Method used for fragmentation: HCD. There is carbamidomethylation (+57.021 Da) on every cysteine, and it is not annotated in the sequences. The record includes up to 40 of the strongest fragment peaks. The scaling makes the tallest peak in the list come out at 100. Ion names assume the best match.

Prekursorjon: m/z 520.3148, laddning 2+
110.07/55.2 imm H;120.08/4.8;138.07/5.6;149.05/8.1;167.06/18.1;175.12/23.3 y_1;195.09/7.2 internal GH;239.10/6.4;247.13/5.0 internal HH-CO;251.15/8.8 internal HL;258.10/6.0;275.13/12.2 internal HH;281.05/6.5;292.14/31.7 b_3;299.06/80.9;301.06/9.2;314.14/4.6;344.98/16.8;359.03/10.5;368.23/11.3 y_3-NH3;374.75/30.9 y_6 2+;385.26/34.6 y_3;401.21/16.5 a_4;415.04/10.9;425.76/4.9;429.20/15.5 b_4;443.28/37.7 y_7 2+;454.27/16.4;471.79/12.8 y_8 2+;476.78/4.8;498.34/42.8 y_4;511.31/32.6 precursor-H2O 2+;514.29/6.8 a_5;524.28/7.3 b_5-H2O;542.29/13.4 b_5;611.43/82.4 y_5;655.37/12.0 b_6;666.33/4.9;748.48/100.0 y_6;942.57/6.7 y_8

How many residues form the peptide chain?
9 amino acid residues.

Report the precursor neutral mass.
1038.615 Da, calculated as (m/z − 1.00728) × 2.

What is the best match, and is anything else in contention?
PGHHLLPLR [99%]

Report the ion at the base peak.
m/z 748.48 represents y_6, namely the last 6 residues (HLLPLR), charge 1+.

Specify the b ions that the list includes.
b3, b4, b5 and b6.

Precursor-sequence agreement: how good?
The expected m/z is 520.3116, making the error +6.1 ppm.